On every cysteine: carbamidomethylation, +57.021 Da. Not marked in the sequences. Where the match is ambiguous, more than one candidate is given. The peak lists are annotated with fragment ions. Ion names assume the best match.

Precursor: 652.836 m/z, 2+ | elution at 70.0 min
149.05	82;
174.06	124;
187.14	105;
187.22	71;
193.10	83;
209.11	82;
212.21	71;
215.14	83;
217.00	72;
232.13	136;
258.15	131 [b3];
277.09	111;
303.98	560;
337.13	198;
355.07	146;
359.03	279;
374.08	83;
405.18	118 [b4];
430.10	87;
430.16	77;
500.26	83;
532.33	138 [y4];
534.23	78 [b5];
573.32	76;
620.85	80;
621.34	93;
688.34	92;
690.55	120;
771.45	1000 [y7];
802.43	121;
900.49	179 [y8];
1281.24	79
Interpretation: SGLM(+15.99)EPAAPLFR [0.80]; another sequence or form [0.20]
Precursor neutral mass: 1303.657 Da

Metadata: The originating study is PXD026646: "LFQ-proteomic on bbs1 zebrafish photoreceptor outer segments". The biological material was derived from Danio rerio. Outer segments isolated from dissected retinae, sucrose gradient enrichment, iST kit digestion (trypsin), iRT spike-in; nanoLC C18 (M-Class) on Q Exactive HF-X, DDA top20 HCD, label-free quantification. The proteins had been digested by trypsin. Spectra were acquired by HCD fragmentation.